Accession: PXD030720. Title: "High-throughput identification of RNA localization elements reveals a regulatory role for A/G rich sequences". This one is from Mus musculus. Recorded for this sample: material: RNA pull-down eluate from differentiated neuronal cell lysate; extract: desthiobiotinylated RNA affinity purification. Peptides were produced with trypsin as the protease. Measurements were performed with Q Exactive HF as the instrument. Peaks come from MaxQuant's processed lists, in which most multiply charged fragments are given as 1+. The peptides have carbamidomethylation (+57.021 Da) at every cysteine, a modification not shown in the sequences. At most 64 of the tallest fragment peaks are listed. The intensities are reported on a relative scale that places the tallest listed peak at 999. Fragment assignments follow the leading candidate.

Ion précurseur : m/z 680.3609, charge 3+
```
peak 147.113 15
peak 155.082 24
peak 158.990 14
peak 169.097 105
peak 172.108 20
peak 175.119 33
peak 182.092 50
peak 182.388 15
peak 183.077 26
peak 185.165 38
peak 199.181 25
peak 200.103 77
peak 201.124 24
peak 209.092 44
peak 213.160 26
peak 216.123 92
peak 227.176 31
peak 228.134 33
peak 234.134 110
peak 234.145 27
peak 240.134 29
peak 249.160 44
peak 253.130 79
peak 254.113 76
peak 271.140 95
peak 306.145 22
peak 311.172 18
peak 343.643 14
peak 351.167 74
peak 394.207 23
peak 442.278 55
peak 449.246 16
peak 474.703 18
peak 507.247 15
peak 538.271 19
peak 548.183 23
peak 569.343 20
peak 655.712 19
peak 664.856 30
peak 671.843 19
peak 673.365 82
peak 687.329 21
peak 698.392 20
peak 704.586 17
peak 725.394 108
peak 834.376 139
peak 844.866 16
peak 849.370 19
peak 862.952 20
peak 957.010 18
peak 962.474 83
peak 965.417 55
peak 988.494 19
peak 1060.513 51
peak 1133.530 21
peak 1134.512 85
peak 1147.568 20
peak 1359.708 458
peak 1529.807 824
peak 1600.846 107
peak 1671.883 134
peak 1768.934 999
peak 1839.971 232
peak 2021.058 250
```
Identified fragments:
* 175.12 = y(1) +R
* 569.34 = y(5)
* 673.37 = y(12)²⁺
* 1529.81 = y(14) +PS
* 1600.85 = y(15) +A
* 1671.88 = y(16) +A
* 1768.93 = y(17) +P
* 1839.97 = y(18) +A
* 200.10 = b(2) +QA
* 271.14 = b(3) +A
* 228.13 = y(4)-NH3²⁺
* 664.86 = y(12)-NH3²⁺
* 182.09 = b(2)-H2O
* 183.08 = b(2)-NH3
* 253.13 = b(3)-H2O
* 254.11 = b(3)-NH3
* 351.17 = b(4)-NH3
* 172.11 = a(2)
* 169.10 = int. AP
* 201.12 = int. VT
* 240.13 = int. AAP
* 311.17 = int. AAPA
Best hit: QAAPAAPSPPERPAEPVTPR
Estimated confidence: 0.90
Runners-up: none in contention
Modifications: none
Chemical formula: C89H143N27O28
Calculated monoisotopic mass: 2038.0596 Da
Intensity explained: 59%
Backbone bonds with an ion: 8 of 19
Species: Mus musculus
Neutral mass: 2038.061 Da
Residues the ladder does not order: Q1-A2, P7-S8, P9-E15, P16-P19